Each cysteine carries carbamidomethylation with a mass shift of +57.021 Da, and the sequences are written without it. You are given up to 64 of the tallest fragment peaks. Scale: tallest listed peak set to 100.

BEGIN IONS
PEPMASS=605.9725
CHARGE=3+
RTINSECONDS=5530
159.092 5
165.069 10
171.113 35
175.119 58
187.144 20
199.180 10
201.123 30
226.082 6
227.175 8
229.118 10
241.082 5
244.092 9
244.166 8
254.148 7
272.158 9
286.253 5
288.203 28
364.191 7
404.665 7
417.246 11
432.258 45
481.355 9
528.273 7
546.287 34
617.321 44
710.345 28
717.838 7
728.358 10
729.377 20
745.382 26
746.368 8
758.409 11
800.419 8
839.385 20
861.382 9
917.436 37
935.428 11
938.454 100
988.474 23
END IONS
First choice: LLQSTADVAGDQAEEIR
Confidence in the match: confident, 99%
Also possible: n/a
Modified residues: none
Chemical formula: C75H126N22O30
Calculated monoisotopic mass: 1814.9010 Da
Matched intensity: 49%
Bond coverage: 10 of 16
Protein's organism: Pseudomonas aeruginosa
Fragment matches: {"y1": 175.119, "y5": 617.321, "y8": 917.436, "int(VA)": 171.113, "y4": 546.287, "y2": 288.203, "y6": 745.382, "y9": 988.474, "b7": 729.377, "y3": 417.246, "y6-NH3": 728.358, "a2": 199.180, "int(DQ)": 244.092, "b2": 227.175, "y4-H2O": 528.273, "y6-H2O²⁺": 364.191}

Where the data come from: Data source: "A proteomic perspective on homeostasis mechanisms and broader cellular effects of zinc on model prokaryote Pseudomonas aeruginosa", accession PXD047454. The sample was prepared from Pseudomonas aeruginosa PAO1. The sample: material: cells; medium: M9 minimal medium; time: 16 h (mid-log phase). The protease here was trypsin. Tandem mass spectra were obtained on Q Exactive.